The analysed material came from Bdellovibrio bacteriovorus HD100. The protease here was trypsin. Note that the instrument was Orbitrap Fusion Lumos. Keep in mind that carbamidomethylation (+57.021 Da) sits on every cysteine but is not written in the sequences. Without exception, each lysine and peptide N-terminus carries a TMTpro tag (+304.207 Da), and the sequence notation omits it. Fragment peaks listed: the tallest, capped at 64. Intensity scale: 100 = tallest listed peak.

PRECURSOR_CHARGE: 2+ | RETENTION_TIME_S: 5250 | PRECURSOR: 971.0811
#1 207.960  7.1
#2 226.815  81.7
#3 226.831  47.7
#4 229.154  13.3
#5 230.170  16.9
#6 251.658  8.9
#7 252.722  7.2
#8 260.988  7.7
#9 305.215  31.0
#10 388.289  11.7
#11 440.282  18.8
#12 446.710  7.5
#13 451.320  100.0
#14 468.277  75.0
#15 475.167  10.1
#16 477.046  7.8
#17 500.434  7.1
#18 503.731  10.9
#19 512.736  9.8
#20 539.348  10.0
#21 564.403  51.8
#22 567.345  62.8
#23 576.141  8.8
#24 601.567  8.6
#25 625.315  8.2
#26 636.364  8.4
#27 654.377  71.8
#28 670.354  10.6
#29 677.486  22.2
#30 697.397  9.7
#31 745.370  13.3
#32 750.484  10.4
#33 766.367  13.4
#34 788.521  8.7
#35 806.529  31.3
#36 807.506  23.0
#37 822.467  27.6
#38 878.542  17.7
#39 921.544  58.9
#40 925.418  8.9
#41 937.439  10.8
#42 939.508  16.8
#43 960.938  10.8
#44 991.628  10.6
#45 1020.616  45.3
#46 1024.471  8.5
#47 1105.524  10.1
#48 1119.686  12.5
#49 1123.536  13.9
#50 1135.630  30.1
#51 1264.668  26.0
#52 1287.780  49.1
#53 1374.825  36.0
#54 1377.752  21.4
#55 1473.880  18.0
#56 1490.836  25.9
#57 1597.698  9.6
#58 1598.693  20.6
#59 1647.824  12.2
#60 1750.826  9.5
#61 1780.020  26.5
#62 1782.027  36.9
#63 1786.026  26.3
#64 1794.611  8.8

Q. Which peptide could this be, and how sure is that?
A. YVSPAVVDELLK (confidence 99%)

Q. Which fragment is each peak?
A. y1 +K 451.320, y2 +L 564.403, y3 +L 677.486, y4 +E 806.529, y7 +VVD 1119.686, y9 +PA 1287.780, y10 +S 1374.825, y11 +V 1473.880, b1 +Y 468.277, b2 +V 567.345, b3 +S 654.377, b5 +PA 822.467, b8 +VVD 1135.630, b9 +E 1264.668, b10 +L 1377.752, b11 +L 1490.836, y4-H2O 788.521, b3-H2O 636.364, a1 440.282, a2 539.348, intact tag 305.215

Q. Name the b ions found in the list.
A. b1, b2, b3, b5, b8, b9, b10 and b11.

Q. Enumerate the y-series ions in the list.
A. y1, y2, y3, y4, y7, y9, y10 and y11.

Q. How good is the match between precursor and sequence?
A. Error in ppm: -0.2 (calculated m/z 971.0813).

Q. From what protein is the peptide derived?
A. Adenylate cyclase (cyaK, Q6MJX6), residues 599 to 610.